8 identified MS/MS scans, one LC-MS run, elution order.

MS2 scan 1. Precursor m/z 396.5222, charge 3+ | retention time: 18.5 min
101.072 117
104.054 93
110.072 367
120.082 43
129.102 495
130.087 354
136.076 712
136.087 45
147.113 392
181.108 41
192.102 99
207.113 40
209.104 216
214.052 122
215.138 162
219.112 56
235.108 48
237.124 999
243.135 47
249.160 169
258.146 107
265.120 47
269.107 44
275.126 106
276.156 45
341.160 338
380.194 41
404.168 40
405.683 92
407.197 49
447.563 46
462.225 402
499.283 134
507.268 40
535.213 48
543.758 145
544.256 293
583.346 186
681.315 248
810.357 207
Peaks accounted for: 104.054 = imm M, 110.072 = imm H, 129.102 = y1-18, 130.087 = y1-17, 136.076 = imm Y, 147.113 = y1, 215.138 = internal LE-28, 237.124 = a2, 243.135 = internal LE, 258.146 = y2-18, 265.120 = b2, 269.107 = internal HM, 275.126 = internal HH, 276.156 = y2, 341.160 = y5^2, 380.194 = internal LEH, 404.168 = internal EHH, 405.683 = y6^2, 407.197 = y3, 462.225 = y7^2, 535.213 = internal EHHM, 543.758 = y8^2, 544.256 = y4, 681.315 = y5, 810.357 = y6
Sequences that fit:
1. TYLEHHMEK (very high)
Explained intensity: 81%; Organism: Mus musculus

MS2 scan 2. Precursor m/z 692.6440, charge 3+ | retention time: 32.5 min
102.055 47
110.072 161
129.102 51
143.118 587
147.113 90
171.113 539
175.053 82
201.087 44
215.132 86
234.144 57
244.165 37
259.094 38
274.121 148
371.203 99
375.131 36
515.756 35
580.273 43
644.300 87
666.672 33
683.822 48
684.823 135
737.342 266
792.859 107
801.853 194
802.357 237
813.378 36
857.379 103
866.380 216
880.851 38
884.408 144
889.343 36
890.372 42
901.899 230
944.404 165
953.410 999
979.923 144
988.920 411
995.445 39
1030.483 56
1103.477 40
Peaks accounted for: 102.055 = imm E, 110.072 = imm H, 129.102 = y1-18, 143.118 = a2, 147.113 = y1, 171.113 = b2, 175.053 = internal AC, 201.087 = internal AE, 234.144 = y2, 259.094 = internal EE, 274.121 = b3, 371.203 = y3, 375.131 = internal ACAE, 515.756 = y9^2, 580.273 = y10^2, 644.300 = y11^2, 737.342 = y12^2, 792.859 = y13-18^2, 801.853 = y13^2, 802.357 = y13^2 isotope, 857.379 = y14-18^2, 866.380 = y14^2, 901.899 = y15^2, 944.404 = y16-18^2, 953.410 = y16^2, 979.923 = y17-18^2, 988.920 = y17^2, 1030.483 = y9
Sequences that fit:
1. VACAEEWQESRTEGEHSK (very high)
Explained intensity: 88%; Organism: Mus musculus

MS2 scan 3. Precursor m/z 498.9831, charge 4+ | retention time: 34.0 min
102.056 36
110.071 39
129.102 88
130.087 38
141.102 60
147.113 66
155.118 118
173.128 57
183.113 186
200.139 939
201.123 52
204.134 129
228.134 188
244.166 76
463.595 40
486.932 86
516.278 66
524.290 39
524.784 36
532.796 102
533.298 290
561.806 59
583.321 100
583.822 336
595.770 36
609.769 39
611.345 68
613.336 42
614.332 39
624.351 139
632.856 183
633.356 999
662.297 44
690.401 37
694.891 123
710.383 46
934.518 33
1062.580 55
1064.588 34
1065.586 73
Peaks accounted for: 102.056 = imm E, 110.071 = imm H, 129.102 = y1-18, 130.087 = y1-17, 147.113 = y1, 183.113 = a2, 244.166 = y2, 609.769 = b10^2, 662.297 = y6
Sequences that fit:
1. (-17.03)-QVEVRM(+15.99)HDSHLSSDEPK (high)
Explained intensity: 12%; Organism: Mus musculus

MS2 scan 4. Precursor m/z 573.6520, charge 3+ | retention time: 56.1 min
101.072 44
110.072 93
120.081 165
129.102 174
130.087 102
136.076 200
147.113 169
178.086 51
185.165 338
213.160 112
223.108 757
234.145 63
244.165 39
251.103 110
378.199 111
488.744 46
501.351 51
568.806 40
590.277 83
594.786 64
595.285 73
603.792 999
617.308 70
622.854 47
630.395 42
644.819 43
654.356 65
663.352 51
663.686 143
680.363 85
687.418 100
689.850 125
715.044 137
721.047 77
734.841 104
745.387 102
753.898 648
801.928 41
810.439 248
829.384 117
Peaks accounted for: 101.072 = imm Q, 120.081 = imm F, 129.102 = y1-18, 130.087 = y1-17, 147.113 = y1, 185.165 = a2, 213.160 = b2, 501.351 = y4, 622.854 = y11^2, 630.395 = y5, 680.363 = y12^2, 687.418 = y6, 745.387 = y13-17^2, 753.898 = y13^2, 801.928 = y14-17^2, 810.439 = y14^2
Sequences that fit:
1. VLFDRVACQGEVVRK (very high)
Explained intensity: 40%; Organism: Mus musculus

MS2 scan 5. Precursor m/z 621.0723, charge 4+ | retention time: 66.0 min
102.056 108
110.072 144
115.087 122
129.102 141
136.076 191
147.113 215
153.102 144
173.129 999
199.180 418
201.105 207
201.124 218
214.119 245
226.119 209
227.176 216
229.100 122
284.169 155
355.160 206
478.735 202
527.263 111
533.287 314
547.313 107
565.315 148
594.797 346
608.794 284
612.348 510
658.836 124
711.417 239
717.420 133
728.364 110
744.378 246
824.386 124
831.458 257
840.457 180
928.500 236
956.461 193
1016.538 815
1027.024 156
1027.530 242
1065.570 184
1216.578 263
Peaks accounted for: 102.056 = imm E, 110.072 = imm H, 129.102 = y1-18, 136.076 = imm Y, 147.113 = y1, 173.129 = a2, 201.124 = b2, 284.169 = y2, 355.160 = internal PQE, 533.287 = y10^2, 612.348 = y6, 711.417 = y7, 840.457 = y8, 1027.024 = y19^2, 1027.530 = y19^2 isotope, 1065.570 = y10
Sequences that fit:
1. SLPMSVVNRGDPYPQEVGATVHK (high)
Explained intensity: 44%; Organism: Mus musculus

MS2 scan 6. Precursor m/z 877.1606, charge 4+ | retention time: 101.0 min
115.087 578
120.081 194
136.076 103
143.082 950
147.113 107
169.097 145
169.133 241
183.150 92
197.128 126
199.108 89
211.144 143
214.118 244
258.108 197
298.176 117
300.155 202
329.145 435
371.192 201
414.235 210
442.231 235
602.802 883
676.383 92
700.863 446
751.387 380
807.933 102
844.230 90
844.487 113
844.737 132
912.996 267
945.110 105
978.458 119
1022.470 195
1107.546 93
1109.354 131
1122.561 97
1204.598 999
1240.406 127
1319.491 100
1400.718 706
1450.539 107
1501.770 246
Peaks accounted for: 115.087 = a2, 120.081 = imm F, 136.076 = imm Y, 143.082 = b2, 147.113 = y1, 169.133 = internal PV-28, 183.150 = internal PL-28, 197.128 = internal PV, 199.108 = internal TP, 211.144 = internal PL, 214.118 = b3, 258.108 = internal AAD, 298.176 = internal TPV, 300.155 = internal ADL, 329.145 = b4, 371.192 = internal AADL, 414.235 = a5, 442.231 = b5, 602.802 = y10^2, 676.383 = y5, 700.863 = y12^2, 751.387 = y13^2, 807.933 = y14^2, 912.996 = y16^2, 978.458 = y26^3, 1107.546 = y9, 1204.598 = y10, 1400.718 = y12, 1501.770 = y13
Sequences that fit:
1. AAADLMTYCDAHACEDPLITPVPTSENPFREK (high)
Explained intensity: 87%; Organism: Mus musculus

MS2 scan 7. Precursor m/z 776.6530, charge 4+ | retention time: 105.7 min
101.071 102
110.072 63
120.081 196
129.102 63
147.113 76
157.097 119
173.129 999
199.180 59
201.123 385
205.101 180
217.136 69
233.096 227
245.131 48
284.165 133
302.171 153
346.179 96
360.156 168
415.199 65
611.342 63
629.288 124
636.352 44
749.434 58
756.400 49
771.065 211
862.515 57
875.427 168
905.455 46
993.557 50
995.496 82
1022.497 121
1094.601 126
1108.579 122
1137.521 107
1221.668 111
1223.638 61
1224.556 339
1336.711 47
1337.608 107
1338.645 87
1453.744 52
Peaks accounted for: 101.071 = imm Q, 110.072 = imm H, 120.081 = imm F, 129.102 = y1-18, 147.113 = y1, 173.129 = a2, 201.123 = b2, 205.101 = internal TM-28, 217.136 = internal MI-28, 233.096 = internal TM, 245.131 = internal MI, 302.171 = b3, 346.179 = internal TMI, 360.156 = internal PFD, 415.199 = b4-18, 629.288 = y5, 875.427 = y7, 1022.497 = y8, 1137.521 = y9, 1224.556 = y10
Sequences that fit:
1. TVTMILSAVHIQPFDIISDFVFSEEHK (high)
Explained intensity: 69%; Organism: Mus musculus

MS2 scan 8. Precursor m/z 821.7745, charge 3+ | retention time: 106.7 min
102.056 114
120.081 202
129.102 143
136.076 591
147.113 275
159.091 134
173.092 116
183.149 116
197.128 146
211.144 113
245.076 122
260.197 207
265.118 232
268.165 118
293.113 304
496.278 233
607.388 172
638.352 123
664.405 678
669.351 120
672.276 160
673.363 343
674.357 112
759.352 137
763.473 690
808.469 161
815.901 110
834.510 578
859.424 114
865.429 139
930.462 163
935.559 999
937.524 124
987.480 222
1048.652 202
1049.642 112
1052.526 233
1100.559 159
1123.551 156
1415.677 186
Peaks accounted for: 102.056 = imm E, 120.081 = imm F, 129.102 = y1-18, 136.076 = imm Y, 147.113 = y1, 173.092 = internal TA, 183.149 = internal PL-28, 211.144 = internal PL, 245.076 = internal ED, 260.197 = y2, 265.118 = a2, 268.165 = internal PLG, 293.113 = b2, 496.278 = internal PLGLD, 607.388 = y5, 664.405 = y6, 673.363 = b6, 763.473 = y7, 834.510 = y8, 859.424 = b8, 930.462 = b9, 935.559 = y9, 987.480 = b10, 1048.652 = y10, 1100.559 = b11, 1415.677 = b14
Sequences that fit:
1. YEPLGLDAAGIEDAITAVGSFILK (very high)
Explained intensity: 79%; Organism: Mus musculus

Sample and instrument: The sample originates from Mus musculus. The sample: strain: C57BL/10J; extract: SDS lysate, MED FASP LysC and trypsin digest. Enzyme used for proteolysis: trypsin. Fragmentation by HCD; spectra measured on Q Exactive HF.